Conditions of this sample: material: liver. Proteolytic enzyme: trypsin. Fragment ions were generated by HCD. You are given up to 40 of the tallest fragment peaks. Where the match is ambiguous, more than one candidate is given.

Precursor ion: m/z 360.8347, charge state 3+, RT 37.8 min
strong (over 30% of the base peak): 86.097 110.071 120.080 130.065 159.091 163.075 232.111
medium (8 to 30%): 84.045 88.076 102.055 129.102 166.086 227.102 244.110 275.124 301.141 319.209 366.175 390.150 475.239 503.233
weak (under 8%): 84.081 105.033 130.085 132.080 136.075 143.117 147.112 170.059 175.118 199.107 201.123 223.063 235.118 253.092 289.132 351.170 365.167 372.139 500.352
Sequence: LDHHPEWF
Assignment confidence: low, 45%
Precursor neutral mass: 1079.482 Da
Labelled peaks: 84.045 = E-H2O immonium; 86.097 = L/I immonium; 102.055 = E immonium; 110.071 = H immonium; 120.080 = F immonium; 159.091 = W immonium; 166.086 = y1; 199.107 = int PE-CO; 201.123 = a2; 227.102 = int PE; 235.118 = int HP; 253.092 = int DH; 275.124 = int HH; 365.167 = b6²⁺; 366.175 = b3; 390.150 = int DHH; 475.239 = a4; 503.233 = b4